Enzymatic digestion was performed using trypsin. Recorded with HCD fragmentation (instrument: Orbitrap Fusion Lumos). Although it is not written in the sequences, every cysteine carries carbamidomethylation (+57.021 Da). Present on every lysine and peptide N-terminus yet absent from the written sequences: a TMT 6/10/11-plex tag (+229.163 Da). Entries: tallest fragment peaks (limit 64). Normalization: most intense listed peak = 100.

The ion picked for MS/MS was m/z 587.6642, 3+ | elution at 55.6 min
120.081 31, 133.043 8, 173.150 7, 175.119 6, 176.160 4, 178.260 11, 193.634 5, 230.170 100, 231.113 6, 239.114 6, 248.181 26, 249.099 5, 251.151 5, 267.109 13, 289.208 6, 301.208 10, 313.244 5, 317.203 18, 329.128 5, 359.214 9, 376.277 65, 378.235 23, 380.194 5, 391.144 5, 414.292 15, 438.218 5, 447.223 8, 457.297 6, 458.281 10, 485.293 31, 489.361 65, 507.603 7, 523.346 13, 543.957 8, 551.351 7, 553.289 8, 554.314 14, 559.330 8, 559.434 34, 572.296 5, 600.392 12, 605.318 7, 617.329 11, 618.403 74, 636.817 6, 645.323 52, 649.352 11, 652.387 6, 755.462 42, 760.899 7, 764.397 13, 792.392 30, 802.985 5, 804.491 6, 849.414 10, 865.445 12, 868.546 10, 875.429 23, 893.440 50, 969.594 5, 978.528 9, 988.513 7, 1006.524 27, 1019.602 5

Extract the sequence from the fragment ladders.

A neutral mass of 1759.971 Da follows from the precursor at m/z 587.6642 with charge 3+.

y ladder, read from the C-terminal end, beginning with water plus a proton (19.018):
y1 376.277: +357.259 = K(+229.16)
y2 489.361: +113.084 = L/I
y3 618.403: +129.042 = E
y4 755.462: +137.059 = H
y5 868.546: +113.084 = L/I
y6 969.594: +101.048 = T
Subtracting the last y ion from MH+: 791.38 = an unresolved gap

Stepping through the b ions from the N-terminus, beginning from a proton (1.007):
b1 317.203: +316.196 = S with the terminal +229.16
b3 485.293: +168.090 = tentatively A + P, order unknown
b4 645.323: +160.030 = C(+57.02)
b5 792.392: +147.069 = F
b6 893.440: +101.048 = T
b7 1006.524: +113.084 = L/I

So far the sequence reads S<168.090>CFTLHELK, with masses in place of the unread parts. L is written for L/I.

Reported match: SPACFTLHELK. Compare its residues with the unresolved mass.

The gap of 168.090 is PA, calculated 168.090.
Calculated mass 1759.970 Da; observed 1759.971 Da.

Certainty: 0.99
Fragment annotation:
230.170  intact tag
618.403  y3
489.361  y2
376.277  y1
645.323  b4
893.440  b6
755.462  y4
120.081  imm F
485.293  b3
792.392  b5
1006.524  b7
875.429  b6-H2O
378.235  y4^2
317.203  b1
764.397  a5
267.109  int(HE)
865.445  a6
600.392  y3-H2O
617.329  a4
868.546  y5
978.528  a7
133.043  imm C(cam)
988.513  b7-H2O
239.114  int(HE-CO)
289.208  a1
636.817  b9^2
457.297  a3
251.151  int(LH)
329.128  int(PAC)
572.296  b8^2
969.594  y6
249.099  int(HE-H2O)
380.194  int(LHE)